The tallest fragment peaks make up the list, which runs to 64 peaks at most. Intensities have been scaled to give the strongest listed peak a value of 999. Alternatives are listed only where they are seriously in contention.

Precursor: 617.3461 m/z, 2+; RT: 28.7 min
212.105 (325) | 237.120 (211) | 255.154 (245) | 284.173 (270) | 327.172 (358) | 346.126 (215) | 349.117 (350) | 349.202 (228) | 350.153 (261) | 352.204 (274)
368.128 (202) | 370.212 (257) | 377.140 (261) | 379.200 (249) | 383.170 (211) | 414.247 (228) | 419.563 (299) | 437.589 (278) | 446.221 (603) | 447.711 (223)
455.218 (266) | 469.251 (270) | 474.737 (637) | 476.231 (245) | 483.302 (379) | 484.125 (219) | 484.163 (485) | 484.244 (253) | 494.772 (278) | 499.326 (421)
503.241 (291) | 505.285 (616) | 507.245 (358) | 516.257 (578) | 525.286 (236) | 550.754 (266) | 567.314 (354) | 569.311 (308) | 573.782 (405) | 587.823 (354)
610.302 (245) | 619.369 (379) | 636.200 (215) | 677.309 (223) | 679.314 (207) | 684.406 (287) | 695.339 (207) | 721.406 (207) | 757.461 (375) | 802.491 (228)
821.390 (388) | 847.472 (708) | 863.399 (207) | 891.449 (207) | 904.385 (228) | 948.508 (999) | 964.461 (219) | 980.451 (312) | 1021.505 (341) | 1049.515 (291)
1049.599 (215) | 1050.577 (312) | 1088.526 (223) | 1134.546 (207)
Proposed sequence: AITTYANPALAK
ID confidence: probable
Modifications: none | Chemical formula: C56H92N14O17 | Mass error: +0.9 ppm | Intensity explained: 13% | Backbone bonds with an ion: 5 of 11 | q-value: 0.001 | Observed mass: 1232.678 Da | Residues whose order the peaks leave open: A1-I2, A6-N7, P8-K12
Peak labels:
499.326 → y(5)
684.406 → y(7)
847.472 → y(8)
948.508 → y(9)
525.286 → y(10)^2

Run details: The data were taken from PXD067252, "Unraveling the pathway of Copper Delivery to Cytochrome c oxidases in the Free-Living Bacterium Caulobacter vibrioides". The sample was prepared from Caulobacter vibrioides NA1000. Recorded for this sample: strain: NA1000; material: whole cells. Protein digestion was performed with trypsin. The mass spectrometer was timsTOF Pro.